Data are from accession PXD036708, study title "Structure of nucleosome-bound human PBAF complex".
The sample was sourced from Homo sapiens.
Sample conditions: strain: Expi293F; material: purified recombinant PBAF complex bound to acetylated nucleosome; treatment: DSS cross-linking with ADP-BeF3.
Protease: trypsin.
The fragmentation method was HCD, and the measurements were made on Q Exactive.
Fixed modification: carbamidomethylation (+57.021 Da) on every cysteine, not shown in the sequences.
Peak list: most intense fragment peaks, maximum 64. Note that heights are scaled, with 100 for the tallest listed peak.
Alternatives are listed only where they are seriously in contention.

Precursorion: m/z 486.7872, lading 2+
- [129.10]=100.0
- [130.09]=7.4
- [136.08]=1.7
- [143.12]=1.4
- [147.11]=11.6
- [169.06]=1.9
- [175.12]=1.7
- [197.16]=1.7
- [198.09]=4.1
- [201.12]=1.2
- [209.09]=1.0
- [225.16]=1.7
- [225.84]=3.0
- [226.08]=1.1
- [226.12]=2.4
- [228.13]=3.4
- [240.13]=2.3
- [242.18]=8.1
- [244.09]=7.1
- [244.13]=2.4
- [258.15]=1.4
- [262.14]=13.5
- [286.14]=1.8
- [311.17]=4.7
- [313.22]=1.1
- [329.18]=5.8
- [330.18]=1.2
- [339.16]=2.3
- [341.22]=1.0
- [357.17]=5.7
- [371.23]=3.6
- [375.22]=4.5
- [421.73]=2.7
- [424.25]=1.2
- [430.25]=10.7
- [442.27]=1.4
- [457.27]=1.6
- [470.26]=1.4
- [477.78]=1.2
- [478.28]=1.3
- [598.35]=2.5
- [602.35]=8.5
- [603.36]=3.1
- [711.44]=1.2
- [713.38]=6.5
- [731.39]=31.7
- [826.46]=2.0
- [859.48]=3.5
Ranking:
1) LKEGGLIDK, 99%
Theoretical neutral mass: 971.5651 Da; Precursor error: -5.4 ppm; Intensity explained: 84%; Bonds covered: 6 of 8; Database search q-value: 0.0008; From protein: Histone acetyltransferase KAT2A (KAT2A, Q92830); Measured neutral mass: 971.560 Da
Fragment annotation:
y1-H2O 129.10
y1-NH3 130.09
y1 147.11
b2-NH3 225.16
internal EGG-H2O 226.08
internal GGL 228.13
internal KE-H2O 240.13
b2 242.18
internal EGG 244.09
y2-H2O 244.13
internal KE 258.15
y2 262.14
internal GGLI 341.22
internal EGGL 357.17
b3 371.23
y3 375.22
y8-NH3^2+ 421.73
y8^2+ 430.25
prec-H2O^2+ 477.78
prec-H2O^2+ iso1 478.28
b6 598.35
y6 602.35
b7 711.44
y7-H2O 713.38
y7 731.39
b8 826.46
y8 859.48